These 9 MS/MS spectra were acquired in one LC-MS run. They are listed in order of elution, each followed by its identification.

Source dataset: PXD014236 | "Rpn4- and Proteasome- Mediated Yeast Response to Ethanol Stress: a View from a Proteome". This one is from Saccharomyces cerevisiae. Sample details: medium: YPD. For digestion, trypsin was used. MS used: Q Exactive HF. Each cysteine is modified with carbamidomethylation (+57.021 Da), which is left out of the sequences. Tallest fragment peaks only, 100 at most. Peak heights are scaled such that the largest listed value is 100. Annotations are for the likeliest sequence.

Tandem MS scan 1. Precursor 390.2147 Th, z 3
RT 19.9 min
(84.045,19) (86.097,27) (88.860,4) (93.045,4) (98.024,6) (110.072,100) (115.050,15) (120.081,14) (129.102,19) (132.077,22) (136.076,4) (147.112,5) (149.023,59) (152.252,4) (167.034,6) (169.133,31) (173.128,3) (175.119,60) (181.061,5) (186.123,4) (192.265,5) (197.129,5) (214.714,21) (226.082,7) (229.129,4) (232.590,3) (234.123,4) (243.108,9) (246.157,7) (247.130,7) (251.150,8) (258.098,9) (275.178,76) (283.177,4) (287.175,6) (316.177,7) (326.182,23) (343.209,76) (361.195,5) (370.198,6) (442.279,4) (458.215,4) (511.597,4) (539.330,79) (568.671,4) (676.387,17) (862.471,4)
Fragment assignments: 175.119 y1 +R, 246.157 y2 +A, 343.209 y3 +P, 442.279 y4 +V, 539.330 y5 +P, 676.387 y6 +H, 243.108 b2 +NQ, 247.130 b4^2 +LH, 229.129 y2-NH3, 326.182 y3-NH3, 226.082 b2-NH3, 169.133 int. PV-CO, 197.129 int. PV, 251.150 int. LH, 84.045 immonium Q-NH3, 86.097 immonium L/I, 110.072 immonium H
Peptide matches: {"NQLHHPVPAR": "very strong"}
Modifications: none
Precursor error: -3.3 ppm
Share of listed intensity explained: 59%
Backbone bonds with an ion: 7 of 9
Residues whose order the peaks leave open: N1-Q2, L3-H4

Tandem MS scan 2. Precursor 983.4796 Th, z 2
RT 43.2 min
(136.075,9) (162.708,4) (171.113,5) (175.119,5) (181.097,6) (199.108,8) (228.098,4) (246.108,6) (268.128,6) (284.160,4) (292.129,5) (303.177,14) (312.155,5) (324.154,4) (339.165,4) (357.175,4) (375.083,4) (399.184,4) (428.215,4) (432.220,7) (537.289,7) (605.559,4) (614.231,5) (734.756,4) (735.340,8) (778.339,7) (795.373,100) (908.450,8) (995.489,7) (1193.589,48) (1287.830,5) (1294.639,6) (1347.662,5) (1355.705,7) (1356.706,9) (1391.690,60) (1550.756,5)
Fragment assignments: 175.119 y1 +R, 303.177 y2 +Q, 432.220 y3 +E, 795.373 y6 +PHE, 908.450 y7 +I, 995.489 y8 +S, 1193.589 y10 +PT, 1294.639 y11 +T, 1391.690 y12 +P, 778.339 y6-NH3, 312.155 b3-H2O, 399.184 b4-H2O, 171.113 int. TP-CO, 181.097 int. TP-H2O, 199.108 int. TP, 228.098 int. SGT-H2O, 246.108 int. SGT, 357.175 int. GTPT
Peptide matches: {"ESISGTPTPTSIPHEEQR": "very strong"}
Modifications: none
Precursor error: +0.4 ppm
Share of listed intensity explained: 75%
Backbone bonds with an ion: 9 of 17
Residues whose order the peaks leave open: E1-T6, P9-T10, P13-E15

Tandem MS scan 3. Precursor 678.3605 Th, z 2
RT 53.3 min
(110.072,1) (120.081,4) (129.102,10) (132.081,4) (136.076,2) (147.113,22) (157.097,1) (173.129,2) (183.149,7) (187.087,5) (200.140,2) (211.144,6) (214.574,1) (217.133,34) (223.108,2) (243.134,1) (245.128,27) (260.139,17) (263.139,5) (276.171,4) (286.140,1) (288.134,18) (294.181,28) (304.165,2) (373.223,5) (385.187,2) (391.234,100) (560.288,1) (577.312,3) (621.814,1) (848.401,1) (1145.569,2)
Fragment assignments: 147.113 y1 +K, 848.401 y7, 1145.569 y10 +PSL, 621.814 y11^2 +P, 211.144 b2 +LP, 129.102 y1-H2O, 183.149 a2
Peptide matches: {"LPPSLSEVEQEK": "strong"}
Modifications: none
Precursor error: +6.2 ppm
Share of listed intensity explained: 16%
Backbone bonds with an ion: 4 of 11
Residues whose order the peaks leave open: P3-L5, S6-E11

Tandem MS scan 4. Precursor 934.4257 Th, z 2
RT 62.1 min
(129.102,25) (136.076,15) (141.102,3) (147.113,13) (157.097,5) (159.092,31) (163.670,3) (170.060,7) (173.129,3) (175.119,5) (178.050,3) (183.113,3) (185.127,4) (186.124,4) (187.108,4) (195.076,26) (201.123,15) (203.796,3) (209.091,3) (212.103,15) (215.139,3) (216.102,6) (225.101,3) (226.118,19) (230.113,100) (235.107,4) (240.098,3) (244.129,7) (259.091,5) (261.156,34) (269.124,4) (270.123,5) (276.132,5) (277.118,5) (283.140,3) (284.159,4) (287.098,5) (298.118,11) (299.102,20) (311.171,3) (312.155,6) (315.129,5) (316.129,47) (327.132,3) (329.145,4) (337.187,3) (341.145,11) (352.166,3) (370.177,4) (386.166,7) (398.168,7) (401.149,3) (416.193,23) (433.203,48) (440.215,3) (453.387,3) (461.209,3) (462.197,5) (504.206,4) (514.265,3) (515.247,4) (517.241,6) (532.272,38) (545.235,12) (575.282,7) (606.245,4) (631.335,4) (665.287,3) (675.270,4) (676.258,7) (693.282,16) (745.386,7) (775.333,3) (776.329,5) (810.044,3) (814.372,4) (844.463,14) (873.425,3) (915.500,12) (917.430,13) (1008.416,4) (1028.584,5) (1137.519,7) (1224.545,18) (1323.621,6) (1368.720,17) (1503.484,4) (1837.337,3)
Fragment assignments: 147.113 y1 +K, 261.156 y2 +N, 433.203 y4 +GD, 532.272 y5 +V, 631.335 y6 +V, 745.386 y7 +N, 917.430 y9 +GD, 1137.519 y11 +GY, 1224.545 y12 +S, 1323.621 y13 +V, 230.113 b2 +TQ, 416.193 b3 +W, 545.235 b4 +E, 129.102 y1-H2O, 244.129 y2-NH3, 514.265 y5-H2O, 515.247 y5-NH3, 212.103 b2-H2O, 517.241 a4, 157.097 int. VG, 187.108 int. VS, 287.098 int. GDN, 298.118 int. WE-H2O, 316.129 int. WE, 329.145 int. DNV, 386.166 int. GDNV, 136.076 immonium Y, 159.092 immonium W
Peptide matches: {"TQWEVSGYGDNVVGDNK": "very strong"}
Modifications: none
Precursor error: -0.8 ppm
Share of listed intensity explained: 59%
Backbone bonds with an ion: 12 of 16
Residues whose order the peaks leave open: T1-Q2, G7-Y8, G9-D10, G14-D15

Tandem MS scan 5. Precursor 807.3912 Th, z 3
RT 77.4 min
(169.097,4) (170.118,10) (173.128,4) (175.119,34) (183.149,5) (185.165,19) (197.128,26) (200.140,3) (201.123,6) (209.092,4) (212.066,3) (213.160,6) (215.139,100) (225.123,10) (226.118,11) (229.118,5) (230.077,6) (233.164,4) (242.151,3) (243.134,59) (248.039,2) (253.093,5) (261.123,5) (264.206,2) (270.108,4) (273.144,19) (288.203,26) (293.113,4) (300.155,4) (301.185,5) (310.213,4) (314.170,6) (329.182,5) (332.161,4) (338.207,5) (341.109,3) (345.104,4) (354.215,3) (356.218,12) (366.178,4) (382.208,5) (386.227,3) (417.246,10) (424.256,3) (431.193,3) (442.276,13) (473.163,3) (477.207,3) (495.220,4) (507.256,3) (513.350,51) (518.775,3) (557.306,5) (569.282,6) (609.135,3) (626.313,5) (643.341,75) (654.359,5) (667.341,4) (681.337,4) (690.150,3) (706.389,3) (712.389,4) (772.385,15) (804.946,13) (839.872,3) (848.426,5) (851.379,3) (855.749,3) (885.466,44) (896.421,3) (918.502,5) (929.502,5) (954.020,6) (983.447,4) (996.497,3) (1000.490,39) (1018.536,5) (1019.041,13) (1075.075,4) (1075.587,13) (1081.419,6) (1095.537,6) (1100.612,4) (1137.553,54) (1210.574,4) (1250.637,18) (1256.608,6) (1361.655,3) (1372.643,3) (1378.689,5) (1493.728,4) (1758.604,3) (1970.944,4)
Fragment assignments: 175.119 y1 +R, 288.203 y2 +L, 417.246 y3 +E, 643.341 y5 +PE, 772.385 y6 +E, 885.466 y7 +L, 1000.490 y8 +D, 1137.553 y9 +H, 569.282 y9^2, 1250.637 y10 +L, 1378.689 y11 +Q, 1493.728 y12 +D, 983.447 y17^2, 243.134 b2 +EI, 356.218 b3 +L, 626.313 y5-NH3, 681.337 y11-NH3^2, 225.123 b2-H2O, 338.207 b3-H2O, 215.139 a2, 1210.574 parent^2, 185.165 int. LV-CO, 201.123 int. DL-CO, 213.160 int. LV, 229.118 int. DL, 230.077 int. DN, 242.151 int. QL, 253.093 int. HD, 345.104 int. DND, 366.178 int. LHD, 473.163 int. NDDQ, 495.220 int. HDLE
Peptide matches: {"EILVGADNDDQLHDLEPEELR": "very strong"}
Modifications: none
Precursor error: +0.6 ppm
Share of listed intensity explained: 61%
Backbone bonds with an ion: 14 of 20
Residues whose order the peaks leave open: E1-I2, G5-D9, P17-E18

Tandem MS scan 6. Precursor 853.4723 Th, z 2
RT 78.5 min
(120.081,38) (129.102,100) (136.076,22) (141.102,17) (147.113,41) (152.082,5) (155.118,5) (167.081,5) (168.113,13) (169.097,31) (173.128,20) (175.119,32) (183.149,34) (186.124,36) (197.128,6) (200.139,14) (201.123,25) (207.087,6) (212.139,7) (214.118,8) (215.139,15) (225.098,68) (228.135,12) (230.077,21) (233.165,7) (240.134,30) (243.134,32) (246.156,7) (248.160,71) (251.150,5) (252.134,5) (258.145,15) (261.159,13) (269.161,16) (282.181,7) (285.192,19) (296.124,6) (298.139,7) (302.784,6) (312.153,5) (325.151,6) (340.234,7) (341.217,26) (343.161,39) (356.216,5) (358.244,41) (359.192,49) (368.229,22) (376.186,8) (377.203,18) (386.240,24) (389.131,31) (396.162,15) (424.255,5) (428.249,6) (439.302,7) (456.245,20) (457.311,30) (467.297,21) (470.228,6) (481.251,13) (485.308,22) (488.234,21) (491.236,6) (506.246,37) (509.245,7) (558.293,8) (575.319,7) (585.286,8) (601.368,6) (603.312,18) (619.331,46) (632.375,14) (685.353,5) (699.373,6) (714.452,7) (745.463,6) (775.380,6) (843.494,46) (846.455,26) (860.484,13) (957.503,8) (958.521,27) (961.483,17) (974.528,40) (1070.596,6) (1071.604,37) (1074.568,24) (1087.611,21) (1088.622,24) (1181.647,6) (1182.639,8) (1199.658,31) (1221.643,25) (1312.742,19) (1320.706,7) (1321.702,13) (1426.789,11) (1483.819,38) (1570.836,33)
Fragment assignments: 147.113 y1 +K, 248.160 y2 +T, 377.203 y3 +E, 506.246 y4 +E, 619.331 y5 +L, 846.455 y7 +NI, 961.483 y8 +D, 481.251 y8^2, 1074.568 y9 +L, 1221.643 y10 +F, 1320.706 y11 +V, 186.124 b2 +KG, 386.240 b4 +TV, 485.308 b5 +V, 632.375 b6 +F, 745.463 b7 +L, 860.484 b8 +D, 974.528 b9 +N, 1087.611 b10 +I, 129.102 y1-H2O, 359.192 y3-H2O, 488.234 y4-H2O, 168.113 b2-H2O, 169.097 b2-NH3, 269.161 b3-H2O, 368.229 b4-H2O, 467.297 b5-H2O, 957.503 b9-NH3, 1070.596 b10-NH3, 358.244 a4, 457.311 a5, 240.134 int. GTV-H2O, 258.145 int. GTV, 341.217 int. NIL, 343.161 int. LDN, 356.216 int. ILE, 376.186 int. FLD, 456.245 int. LDNI, 120.081 immonium F, 1088.622 b10 13C
Peptide matches: {"KGTVVFLDNILEETK": "very strong"}
Modifications: none
Precursor error: +0.1 ppm
Share of listed intensity explained: 55%
Backbone bonds with an ion: 12 of 14
Residues whose order the peaks leave open: K1-G2, T3-V4

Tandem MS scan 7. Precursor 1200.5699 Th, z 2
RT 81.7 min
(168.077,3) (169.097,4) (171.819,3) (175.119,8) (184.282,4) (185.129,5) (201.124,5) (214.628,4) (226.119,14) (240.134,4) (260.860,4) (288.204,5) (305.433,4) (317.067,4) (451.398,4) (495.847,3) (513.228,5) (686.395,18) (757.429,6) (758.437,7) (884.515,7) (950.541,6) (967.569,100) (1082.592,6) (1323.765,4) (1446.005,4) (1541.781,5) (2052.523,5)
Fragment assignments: 175.119 y1 +R, 288.204 y2 +L, 686.395 y6, 757.429 y7 +A, 967.569 y9 +PL, 1082.592 y10 +D, 1541.781 y15, 950.541 y9-NH3, 185.129 int. LA, 201.124 int. TV
Peptide matches: {"LNDNSNNSGSDTVDPLAGLNNLR": "strong"}
Modifications: none
Precursor error: -2.5 ppm
Share of listed intensity explained: 65%
Backbone bonds with an ion: 7 of 22
Residues whose order the peaks leave open: L1-S8, G9-V13, P15-L16, G18-N21

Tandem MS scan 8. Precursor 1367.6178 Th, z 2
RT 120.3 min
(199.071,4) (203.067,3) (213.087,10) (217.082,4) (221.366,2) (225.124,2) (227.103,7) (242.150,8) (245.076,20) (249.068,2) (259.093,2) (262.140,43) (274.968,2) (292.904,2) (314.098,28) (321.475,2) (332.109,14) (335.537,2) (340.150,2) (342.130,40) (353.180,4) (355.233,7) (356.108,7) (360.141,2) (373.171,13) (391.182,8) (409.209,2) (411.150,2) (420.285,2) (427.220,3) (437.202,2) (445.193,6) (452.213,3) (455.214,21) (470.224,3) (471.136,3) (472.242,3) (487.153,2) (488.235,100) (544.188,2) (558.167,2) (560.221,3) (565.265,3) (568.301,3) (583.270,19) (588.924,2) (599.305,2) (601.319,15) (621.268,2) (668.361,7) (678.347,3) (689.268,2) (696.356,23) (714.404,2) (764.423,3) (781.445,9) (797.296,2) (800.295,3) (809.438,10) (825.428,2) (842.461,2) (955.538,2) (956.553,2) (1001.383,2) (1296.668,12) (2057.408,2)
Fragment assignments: 262.140 y2 +DK, 391.182 y3 +E, 488.235 y4 +P, 601.319 y5 +L, 714.404 y6 +L, 842.461 y7 +Q, 955.538 y8 +L, 1296.668 y11 +PDE, 203.067 b2 +DS, 332.109 b3 +E, 445.193 b4 +I, 560.221 b5 +D, 689.268 b6 +E, 373.171 y3-H2O, 470.224 y4-H2O, 825.428 y7-NH3, 314.098 b3-H2O, 800.295 b7-H2O, 199.071 int. SE-H2O, 213.087 int. PD, 217.082 int. SE, 227.103 int. PE, 242.150 int. LQ, 245.076 int. DE, 259.093 int. EE, 342.130 int. PDE, 355.233 int. LQL, 455.214 int. LPDE, 583.270 int. PDELQ, 696.356 int. PDELQL
Peptide matches: {"DSEIDEEDMFNLPDELQLLPEDK": "very strong"}
Modifications: none
Precursor error: -0.2 ppm
Share of listed intensity explained: 80%
Backbone bonds with an ion: 13 of 22
Residues whose order the peaks leave open: D1-S2, E7-L12, P13-E15, D22-K23

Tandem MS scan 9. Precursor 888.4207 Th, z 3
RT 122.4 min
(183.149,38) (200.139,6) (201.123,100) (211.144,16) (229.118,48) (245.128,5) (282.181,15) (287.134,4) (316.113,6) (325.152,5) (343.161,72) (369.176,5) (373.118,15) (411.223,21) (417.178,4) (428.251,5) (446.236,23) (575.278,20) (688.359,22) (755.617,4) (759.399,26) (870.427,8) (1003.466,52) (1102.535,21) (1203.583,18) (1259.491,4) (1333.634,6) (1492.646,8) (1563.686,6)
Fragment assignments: 446.236 y4, 575.278 y5 +E, 688.359 y6 +L, 759.399 y7 +A, 1003.466 y9 +DE, 1102.535 y10 +V, 1203.583 y11 +T, 1492.646 y13 +CE, 1563.686 y14 +A, 229.118 b2 +DI, 343.161 b3 +N, 287.134 y2-NH3, 870.427 y8-H2O, 325.152 b3-H2O, 201.123 a2, 183.149 int. IP-CO, 211.144 int. IP, 282.181 int. PIA, 316.113 int. DEA, 411.223 int. PIAE
Peptide matches: {"DINIPIAESFACETVDEALEAAER": "strong"}
Modifications: only the fixed ones
Precursor error: -1.1 ppm
Share of listed intensity explained: 91%
Backbone bonds with an ion: 11 of 23
Residues whose order the peaks leave open: D1-I2, I4-F10, C12-E13, D16-E17, A21-R24